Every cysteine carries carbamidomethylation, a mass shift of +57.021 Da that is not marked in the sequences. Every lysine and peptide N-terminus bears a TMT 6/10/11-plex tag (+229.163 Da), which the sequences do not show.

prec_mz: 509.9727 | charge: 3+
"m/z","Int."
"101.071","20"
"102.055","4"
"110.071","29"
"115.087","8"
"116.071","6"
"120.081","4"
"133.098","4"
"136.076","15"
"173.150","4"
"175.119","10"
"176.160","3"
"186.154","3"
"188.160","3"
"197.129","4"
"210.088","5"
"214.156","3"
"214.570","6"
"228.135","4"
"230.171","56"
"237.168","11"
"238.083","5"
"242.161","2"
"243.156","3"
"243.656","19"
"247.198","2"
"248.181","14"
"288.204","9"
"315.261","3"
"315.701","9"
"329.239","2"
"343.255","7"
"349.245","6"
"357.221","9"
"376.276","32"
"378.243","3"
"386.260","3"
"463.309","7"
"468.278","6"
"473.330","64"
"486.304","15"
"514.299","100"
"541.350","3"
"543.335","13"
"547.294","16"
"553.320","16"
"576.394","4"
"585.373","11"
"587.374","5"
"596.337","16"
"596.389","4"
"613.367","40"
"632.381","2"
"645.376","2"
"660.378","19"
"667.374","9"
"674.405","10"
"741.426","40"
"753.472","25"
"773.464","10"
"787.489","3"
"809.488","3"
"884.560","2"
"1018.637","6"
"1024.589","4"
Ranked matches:
#1 FHVQLSNPK: 99%
Modifications: only the fixed ones; Formula: C65[13C]8H116N16[15N]2O17; Error: -0.8 ppm; Matched intensity: 58%; From protein: Integrin beta-4 (ITGB4, P16144); Taxon: Homo sapiens; Precursor neutral mass: 1526.896 Da
Identified fragments:
376.28 y1 +K
473.33 y2 +P
237.17 y2++
587.37 y3 +N
674.41 y4 +S
787.49 y5 +L
514.30 b2 +FH
613.37 b3 +V
741.43 b4 +Q
349.25 a1
486.30 a2
585.37 a3
228.14 VQ internal
101.07 immonium Q
110.07 immonium H
120.08 immonium F
230.17 tag ion

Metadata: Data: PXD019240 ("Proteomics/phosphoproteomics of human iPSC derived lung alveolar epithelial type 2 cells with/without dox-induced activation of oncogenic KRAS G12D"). The origin of the sample is Homo sapiens. The protease here was trypsin. The data come from Q Exactive HF-X. Note that fragments of known charge are reported as if singly charged.